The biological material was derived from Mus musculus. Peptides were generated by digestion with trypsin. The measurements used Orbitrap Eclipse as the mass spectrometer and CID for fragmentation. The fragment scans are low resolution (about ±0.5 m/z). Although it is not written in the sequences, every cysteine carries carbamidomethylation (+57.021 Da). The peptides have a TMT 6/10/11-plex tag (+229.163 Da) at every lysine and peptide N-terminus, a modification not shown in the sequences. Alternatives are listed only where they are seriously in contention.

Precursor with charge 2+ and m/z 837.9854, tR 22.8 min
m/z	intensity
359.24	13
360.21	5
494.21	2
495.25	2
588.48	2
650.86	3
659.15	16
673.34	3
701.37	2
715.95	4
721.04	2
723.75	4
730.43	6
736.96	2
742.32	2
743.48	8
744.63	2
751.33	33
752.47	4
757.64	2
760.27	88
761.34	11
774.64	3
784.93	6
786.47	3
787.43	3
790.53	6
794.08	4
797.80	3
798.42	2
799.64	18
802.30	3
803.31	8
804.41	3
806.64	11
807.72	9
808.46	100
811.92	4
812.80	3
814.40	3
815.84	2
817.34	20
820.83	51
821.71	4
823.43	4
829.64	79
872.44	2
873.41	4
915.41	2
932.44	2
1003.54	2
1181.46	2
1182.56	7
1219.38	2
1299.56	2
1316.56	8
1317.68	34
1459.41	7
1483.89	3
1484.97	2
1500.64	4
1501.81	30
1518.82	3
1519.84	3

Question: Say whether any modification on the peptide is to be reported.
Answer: The answer is no.

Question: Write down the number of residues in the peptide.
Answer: Residue count: 10.

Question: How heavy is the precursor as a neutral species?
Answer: It is 1673.956 Da, since (m/z − 1.00728) × 2 gives that value.

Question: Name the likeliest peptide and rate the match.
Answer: KREQSNDIAR
Reliability: 99%
Close rivals: none

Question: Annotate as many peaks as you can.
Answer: 359.24 (y3), 659.15 (b7 2+), 743.48 (b2), 744.63 (b2 iso1), 751.33 (b9 2+), 803.31 (y7), 804.41 (y7 iso1), 872.44 (b3), 915.41 (y8-NH3), 932.44 (y8), 1316.56 (b7), 1483.89 (b9-NH3), 1484.97 (b9-NH3 iso1), 1500.64 (b9)

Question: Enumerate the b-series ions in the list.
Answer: b2, b3, b7 and b9.